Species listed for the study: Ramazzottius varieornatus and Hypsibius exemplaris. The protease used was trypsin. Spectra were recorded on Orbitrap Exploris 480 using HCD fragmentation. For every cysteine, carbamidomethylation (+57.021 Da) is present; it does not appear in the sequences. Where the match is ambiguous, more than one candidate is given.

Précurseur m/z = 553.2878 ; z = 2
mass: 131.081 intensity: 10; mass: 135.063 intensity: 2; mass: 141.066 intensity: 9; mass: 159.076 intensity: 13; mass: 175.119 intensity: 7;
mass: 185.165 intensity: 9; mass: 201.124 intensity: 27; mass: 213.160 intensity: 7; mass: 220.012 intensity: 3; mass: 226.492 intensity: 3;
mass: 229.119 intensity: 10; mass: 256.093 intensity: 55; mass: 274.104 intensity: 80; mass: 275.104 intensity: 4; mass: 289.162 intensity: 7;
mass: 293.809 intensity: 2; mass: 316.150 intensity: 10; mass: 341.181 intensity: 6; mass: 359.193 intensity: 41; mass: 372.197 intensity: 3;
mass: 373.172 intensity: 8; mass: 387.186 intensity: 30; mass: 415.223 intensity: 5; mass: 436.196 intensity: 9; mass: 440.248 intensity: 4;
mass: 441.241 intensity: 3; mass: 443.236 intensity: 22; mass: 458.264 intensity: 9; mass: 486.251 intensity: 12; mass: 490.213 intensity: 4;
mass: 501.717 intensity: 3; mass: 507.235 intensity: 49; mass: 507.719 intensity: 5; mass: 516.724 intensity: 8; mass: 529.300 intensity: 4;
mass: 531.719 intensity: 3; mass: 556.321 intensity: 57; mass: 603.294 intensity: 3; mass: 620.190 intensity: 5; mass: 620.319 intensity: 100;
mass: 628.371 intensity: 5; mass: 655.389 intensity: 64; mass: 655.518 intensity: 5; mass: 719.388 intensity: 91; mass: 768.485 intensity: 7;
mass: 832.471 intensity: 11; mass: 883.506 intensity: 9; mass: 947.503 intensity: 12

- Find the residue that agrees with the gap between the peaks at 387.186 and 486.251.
  Taking the difference yields 99.065, in agreement with valine (V), residue mass 99.068.

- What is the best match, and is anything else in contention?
  ASDIVIAM[+15.9949]NR (confidence 0.99)

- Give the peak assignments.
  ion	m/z
y5	620.32
y6	719.39
b3	274.10
y6-CH4SO	655.39
y5-CH4SO	556.32
b3-H2O	256.09
y4	507.24
a4	359.19
b4	387.19
int DI-CO	201.12
y4-CH4SO	443.24
b2	159.08
y8	947.50
b5	486.25
y7	832.47
int DI	229.12
a2	131.08
int SDI	316.15
b2-H2O	141.07
y8-CH4SO	883.51
a5	458.26
int IV-CO	185.17
y3	436.20
y1	175.12
y2	289.16
int IV	213.16
y4-NH3	490.21
y5-NH3	603.29
y3-CH4SO	372.20

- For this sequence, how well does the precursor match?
  We calculate m/z 553.2871, so the error is +1.2 ppm.